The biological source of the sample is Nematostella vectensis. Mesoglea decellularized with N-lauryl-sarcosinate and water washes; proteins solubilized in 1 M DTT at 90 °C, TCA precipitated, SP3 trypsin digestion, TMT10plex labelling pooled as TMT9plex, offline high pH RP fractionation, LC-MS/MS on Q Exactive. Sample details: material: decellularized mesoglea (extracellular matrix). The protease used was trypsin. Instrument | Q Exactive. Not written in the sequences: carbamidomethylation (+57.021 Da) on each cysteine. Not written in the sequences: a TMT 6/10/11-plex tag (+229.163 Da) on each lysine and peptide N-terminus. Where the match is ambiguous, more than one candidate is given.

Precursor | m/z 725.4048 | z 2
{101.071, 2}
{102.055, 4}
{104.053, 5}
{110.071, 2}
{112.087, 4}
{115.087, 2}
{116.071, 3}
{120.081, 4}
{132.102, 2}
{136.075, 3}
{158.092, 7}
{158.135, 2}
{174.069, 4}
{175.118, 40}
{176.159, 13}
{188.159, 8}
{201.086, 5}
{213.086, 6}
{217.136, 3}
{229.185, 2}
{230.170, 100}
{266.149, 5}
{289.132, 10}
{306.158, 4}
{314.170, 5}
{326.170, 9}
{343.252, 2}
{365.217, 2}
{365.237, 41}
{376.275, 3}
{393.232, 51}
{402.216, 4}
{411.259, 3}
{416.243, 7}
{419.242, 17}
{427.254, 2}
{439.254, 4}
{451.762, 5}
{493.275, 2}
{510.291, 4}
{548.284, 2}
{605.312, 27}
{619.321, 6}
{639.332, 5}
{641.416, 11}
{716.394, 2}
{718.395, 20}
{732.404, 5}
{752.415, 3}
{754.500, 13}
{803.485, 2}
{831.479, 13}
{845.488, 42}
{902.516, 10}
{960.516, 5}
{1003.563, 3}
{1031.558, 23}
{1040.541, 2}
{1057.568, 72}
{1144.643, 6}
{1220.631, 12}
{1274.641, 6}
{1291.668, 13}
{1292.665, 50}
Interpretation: YPDLLAELMR (prob. 0.99)
Molecular formula: C63[13C]4H109N14[15N]O18S
Theoretical neutral mass: 1448.7900 Da
Share of listed intensity explained: 76%
Backbone bonds with an ion: 9 of 9
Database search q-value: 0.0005
Source protein: Dipeptidase (NEMVEDRAFT_v1g121040, A7SJZ8)
Location: 212-221
Neutral mass: 1448.795 Da
What each peak is:
y1 175.12
y2 306.16
y3 419.24
y4 548.28
y5 619.32
y6 732.40
y7 845.49
y8 960.52
y9 1057.57
b1 393.23
b3 605.31
b4 718.40
b5 831.48
b6 902.52
b7 1031.56
b8 1144.64
y1-NH3 158.09
y2-NH3 289.13
y3-NH3 402.22
y9-NH3 1040.54
a1 365.24
a5 803.49
a7 1003.56
p-H2O^2 716.39
int(AE) 201.09
int(PD) 213.09
int(LAE) 314.17
int(PDL) 326.17
int(LLAE) 427.25
int(PDLL) 439.25
int(PDLLA) 510.29
int(PDLLAE) 639.33
immonium E 102.06
immonium M 104.05
immonium R-NH3 112.09
immonium Y 136.08
tag ion 230.17